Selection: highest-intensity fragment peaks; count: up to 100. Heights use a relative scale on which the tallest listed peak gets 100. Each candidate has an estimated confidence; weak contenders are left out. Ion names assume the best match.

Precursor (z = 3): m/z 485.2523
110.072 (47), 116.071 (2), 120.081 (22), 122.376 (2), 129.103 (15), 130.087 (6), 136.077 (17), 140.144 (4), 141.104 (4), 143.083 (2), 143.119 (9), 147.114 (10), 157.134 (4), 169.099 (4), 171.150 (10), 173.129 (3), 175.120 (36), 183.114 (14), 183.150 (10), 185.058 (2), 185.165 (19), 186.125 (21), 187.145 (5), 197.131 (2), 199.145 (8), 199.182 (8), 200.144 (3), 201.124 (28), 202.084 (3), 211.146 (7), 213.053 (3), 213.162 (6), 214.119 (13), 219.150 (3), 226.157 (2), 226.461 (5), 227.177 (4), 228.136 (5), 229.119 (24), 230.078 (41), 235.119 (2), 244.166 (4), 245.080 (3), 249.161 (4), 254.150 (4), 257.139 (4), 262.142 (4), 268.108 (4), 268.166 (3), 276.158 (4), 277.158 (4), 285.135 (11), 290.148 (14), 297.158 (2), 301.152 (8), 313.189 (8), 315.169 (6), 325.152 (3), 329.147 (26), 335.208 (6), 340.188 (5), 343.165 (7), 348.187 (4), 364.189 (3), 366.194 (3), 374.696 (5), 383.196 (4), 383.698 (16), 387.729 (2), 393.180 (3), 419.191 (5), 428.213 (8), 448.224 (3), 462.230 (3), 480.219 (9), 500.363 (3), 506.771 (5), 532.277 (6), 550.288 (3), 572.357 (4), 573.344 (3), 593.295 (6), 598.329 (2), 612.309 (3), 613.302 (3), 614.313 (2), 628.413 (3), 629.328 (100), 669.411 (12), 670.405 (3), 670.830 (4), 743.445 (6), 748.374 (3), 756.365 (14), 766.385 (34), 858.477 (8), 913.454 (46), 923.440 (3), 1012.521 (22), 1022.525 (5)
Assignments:
m/z 110.072: imm. H
m/z 120.081: imm. F
m/z 171.150: int VV-CO
m/z 175.120: y1
m/z 183.150: int PI-CO
m/z 186.125: int NV-CO
m/z 199.145: int VV
m/z 201.124: a2
m/z 202.084: int DN-CO
m/z 211.146: int PI
m/z 214.119: int NV
m/z 229.119: b2
m/z 230.078: int DN
m/z 235.119: int HP
m/z 245.080: int ED
m/z 257.139: int FH-CO
m/z 285.135: int FH
m/z 290.148: y2
m/z 313.189: int NVV
m/z 315.169: y5^2
m/z 325.152: b3-H2O
m/z 329.147: int DNV
m/z 340.188: int PIE
m/z 343.165: b3
m/z 374.696: y6-H2O^2
m/z 383.698: y6^2
m/z 419.191: y3
m/z 448.224: y7-H2O^2
m/z 506.771: y8^2
m/z 532.277: y4
m/z 612.309: y5-NH3
m/z 629.328: y5
m/z 670.830: y11^2
m/z 748.374: y6-H2O
m/z 766.385: y6
m/z 913.454: y7
m/z 1012.521: y8
Sequence: IDNVVFHPIEDR
Chance of being right: 0.99
Mods: none
Monoisotopic mass: 1452.7361 Da
Mass error: -0.7 ppm
Explained intensity: 65%
Measured neutral mass: 1452.735 Da
Residues the ladder does not order: none

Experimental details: Peptides were produced with trypsin as the protease. Fragmented using HCD.